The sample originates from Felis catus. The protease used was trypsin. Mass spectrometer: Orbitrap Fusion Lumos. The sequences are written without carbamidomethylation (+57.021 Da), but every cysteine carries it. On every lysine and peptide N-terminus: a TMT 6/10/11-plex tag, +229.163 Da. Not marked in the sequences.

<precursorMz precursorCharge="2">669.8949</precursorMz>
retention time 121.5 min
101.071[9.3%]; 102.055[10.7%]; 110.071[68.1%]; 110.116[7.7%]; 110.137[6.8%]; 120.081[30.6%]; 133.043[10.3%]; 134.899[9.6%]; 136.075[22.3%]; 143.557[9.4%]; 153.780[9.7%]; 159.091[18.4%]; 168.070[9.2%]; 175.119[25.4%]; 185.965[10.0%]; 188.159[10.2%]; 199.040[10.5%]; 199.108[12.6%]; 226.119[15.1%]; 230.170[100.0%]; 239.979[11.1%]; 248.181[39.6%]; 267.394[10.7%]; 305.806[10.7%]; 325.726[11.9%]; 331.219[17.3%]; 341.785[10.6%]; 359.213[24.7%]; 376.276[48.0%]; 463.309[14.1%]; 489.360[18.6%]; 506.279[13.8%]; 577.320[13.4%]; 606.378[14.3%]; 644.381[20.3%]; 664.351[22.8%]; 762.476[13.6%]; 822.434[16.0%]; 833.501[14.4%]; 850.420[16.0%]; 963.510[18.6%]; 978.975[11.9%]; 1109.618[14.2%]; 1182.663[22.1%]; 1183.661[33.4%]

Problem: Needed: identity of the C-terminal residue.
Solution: Lysine, i.e. K.

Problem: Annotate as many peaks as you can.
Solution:
- y1+, 376.276
- y2+, 489.360
- y4+, 762.476
- y5+, 833.501
- b1+, 359.213
- b2+, 506.279
- b3+, 577.320
- b4+, 664.351
- b5+, 850.420
- b6+, 963.510
- a1+, 331.219
- a5+, 822.434
- E immonium, 102.055
- F immonium, 120.081
- W immonium, 159.091
- cleaved tag, 230.170

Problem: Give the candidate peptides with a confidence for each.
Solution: EFASWLK
Est. probability: 95%

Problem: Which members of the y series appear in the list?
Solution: y1, y2, y4 and y5.